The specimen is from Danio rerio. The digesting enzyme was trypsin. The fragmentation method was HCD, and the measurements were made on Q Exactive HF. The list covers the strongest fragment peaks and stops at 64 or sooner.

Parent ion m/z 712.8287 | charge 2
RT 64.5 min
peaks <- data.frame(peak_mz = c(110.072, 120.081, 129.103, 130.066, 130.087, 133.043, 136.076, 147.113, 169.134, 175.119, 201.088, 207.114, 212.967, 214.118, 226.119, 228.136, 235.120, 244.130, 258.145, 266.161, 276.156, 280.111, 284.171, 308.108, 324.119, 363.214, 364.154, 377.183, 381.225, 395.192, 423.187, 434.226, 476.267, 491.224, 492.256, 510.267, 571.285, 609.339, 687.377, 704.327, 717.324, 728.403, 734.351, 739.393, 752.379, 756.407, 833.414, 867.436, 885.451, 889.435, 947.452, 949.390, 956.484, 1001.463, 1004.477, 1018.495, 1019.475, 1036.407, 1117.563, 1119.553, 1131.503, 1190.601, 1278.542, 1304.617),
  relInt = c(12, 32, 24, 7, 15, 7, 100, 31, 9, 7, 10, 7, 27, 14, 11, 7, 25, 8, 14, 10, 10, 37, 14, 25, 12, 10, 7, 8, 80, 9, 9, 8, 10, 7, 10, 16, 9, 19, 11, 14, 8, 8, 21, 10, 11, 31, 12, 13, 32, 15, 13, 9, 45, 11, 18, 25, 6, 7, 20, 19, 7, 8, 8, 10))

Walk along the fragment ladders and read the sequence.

The precursor at m/z 712.8287, charge 2+, has a neutral mass of 1423.643 Da.

y ions in order from the C-terminus, measured from water plus a proton (19.018):
y1 147.113: +128.095 = K
y2 276.156: +129.043 = E
y4 476.267: +200.111 = a gap that may be L/I + S, or T + V (this step gives no order)
y6 752.379: +276.112 = a gap that may be E + F (this step gives no order)
y7 889.435: +137.056 = H
y8 1004.477: +115.042 = D
y9 1117.563: +113.086 = L/I
Delta (MH+ - last y): 307.09 = a gap that may be C(+57.02) + F (this step gives no order)

Take a proton (1.007) as the start and read the b series from the N-terminus:
b2 308.108: +307.101 = a gap that may be C(+57.02) + F (this step gives no order)
b ion 949.390: +641.282 = a gap (residues unknown)
b ion 1036.407: +87.017 = S
b ion 1278.542: +242.135 = a gap that may be E + L/I, or K + N (this step gives no order)
How far from the last b ion to MH+ minus water? 128.10 = K

Joining the ladders at b 1036.407 and y 276.156: 113.09 = L/I

From these steps alone: [307.101 Da]LDH[276.112 Da]SLEK. L stands for leucine or isoleucine, which have the same mass.

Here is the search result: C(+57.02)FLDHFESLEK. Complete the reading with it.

- C(+57.02)F: calculated 307.099, observed 307.101
- FE: calculated 276.111, observed 276.112
The peptide's calculated mass is 1423.644 Da.

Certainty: confident
Peak assignments: 110.07: immonium H, 120.08: immonium F, 129.10: y(1)-H2O, 130.09: y(1)-NH3, 133.04: a(1), 147.11: y(1), 258.15: y(2)-H2O, 276.16: y(2), 280.11: a(2), 308.11: b(2), 364.15: int FES, 476.27: y(4), 704.33: parent-NH3++, 752.38: y(6), 889.44: y(7), 949.39: b(7), 1004.48: y(8), 1036.41: b(8), 1117.56: y(9), 1131.50: b(9)-H2O, 1278.54: b(10)
Likely also present: DKNVNYVNAYAEFVEPHK (3+), giving 244.13: b(2), 284.17: y(2), 381.23: y(3), 510.27: y(4), 571.29: b(5), 609.34: y(5), 734.35: b(6), 756.41: y(6), 833.41: b(7), 885.45: y(7), 947.45: b(8), 956.48: y(8), 1018.50: b(9), 1119.55: y(9)